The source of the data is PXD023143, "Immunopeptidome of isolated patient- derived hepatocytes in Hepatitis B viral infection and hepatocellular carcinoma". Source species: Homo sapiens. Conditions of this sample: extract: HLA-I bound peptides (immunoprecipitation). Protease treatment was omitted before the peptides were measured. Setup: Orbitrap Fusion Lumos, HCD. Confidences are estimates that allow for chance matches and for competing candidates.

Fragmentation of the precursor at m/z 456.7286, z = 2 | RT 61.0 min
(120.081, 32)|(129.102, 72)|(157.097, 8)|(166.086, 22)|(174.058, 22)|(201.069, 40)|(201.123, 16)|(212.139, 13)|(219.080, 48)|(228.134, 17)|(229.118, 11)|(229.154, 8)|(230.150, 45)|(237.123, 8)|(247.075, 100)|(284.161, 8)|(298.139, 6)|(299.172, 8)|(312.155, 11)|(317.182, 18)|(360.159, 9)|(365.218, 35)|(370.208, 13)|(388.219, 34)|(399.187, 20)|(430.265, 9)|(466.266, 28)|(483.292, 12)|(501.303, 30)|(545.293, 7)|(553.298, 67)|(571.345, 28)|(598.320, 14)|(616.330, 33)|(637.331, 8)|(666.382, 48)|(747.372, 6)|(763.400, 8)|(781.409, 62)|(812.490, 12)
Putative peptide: MDLSTKAF
How sure: 0.99
Elemental formula: C40H65N9O13S | Calculated monoisotopic mass: 911.4423 Da | Precursor error: +0.4 ppm | Matched intensity: 63% | Cleavages seen: 7 of 7 | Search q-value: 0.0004 | Source protein: Carbamoyl-phosphate synthase [ammonia], mitochondrial (CPS1, P31327) | Residues: 607-614 | Observed mass: 911.443 Da | Order not fixed by the main ion series: none
Peak labels: 120.081 is immonium F; 166.086 is y1; 201.123 is internal-LS; 212.139 is internal-TK-H2O; 219.080 is a2; 229.118 is internal-DL; 230.150 is internal-TK; 237.123 is y2; 247.075 is b2; 299.172 is internal-STK-H2O; 317.182 is internal-STK; 360.159 is b3; 365.218 is y3; 388.219 is internal-STKA; 430.265 is internal-LSTK; 466.266 is y4; 553.298 is y5; 666.382 is y6; 747.372 is b7; 763.400 is y7-H2O; 781.409 is y7